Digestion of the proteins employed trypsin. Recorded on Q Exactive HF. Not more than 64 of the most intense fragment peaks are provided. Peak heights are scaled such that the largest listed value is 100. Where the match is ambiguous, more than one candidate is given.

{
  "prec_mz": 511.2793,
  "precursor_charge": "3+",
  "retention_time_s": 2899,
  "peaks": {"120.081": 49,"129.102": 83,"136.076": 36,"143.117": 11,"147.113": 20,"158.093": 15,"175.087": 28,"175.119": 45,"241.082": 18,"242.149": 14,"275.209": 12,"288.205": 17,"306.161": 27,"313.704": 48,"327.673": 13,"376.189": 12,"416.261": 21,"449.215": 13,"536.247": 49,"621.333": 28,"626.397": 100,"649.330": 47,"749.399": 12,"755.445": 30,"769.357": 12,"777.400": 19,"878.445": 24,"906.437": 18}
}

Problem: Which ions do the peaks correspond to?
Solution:
y1 +R	175.119
y2 +I	288.205
y3 +Q	416.261
y5 +PL	626.397
y5²⁺	313.704
y6 +E	755.445
b3 +RYE	449.215
b4 +S	536.247
b5 +L	649.330
b6 +Q	777.400
b7 +E	906.437
y1-NH3	158.093
a5	621.333
a6	749.399
internal-LQ	242.149
Imm-Y	136.076

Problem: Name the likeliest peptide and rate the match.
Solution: RYESLQEPLQIR - near certain, 99%

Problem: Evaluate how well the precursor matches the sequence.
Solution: The mass error is +0.4 ppm, as the calculated m/z is 511.2791.

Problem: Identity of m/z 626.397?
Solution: The signal at m/z 626.397 corresponds to y5, namely the last 5 residues (PLQIR), charge 1+.

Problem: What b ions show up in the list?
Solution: b3, b4, b5, b6 and b7.

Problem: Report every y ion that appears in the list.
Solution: y1, y2, y3, y5 and y6.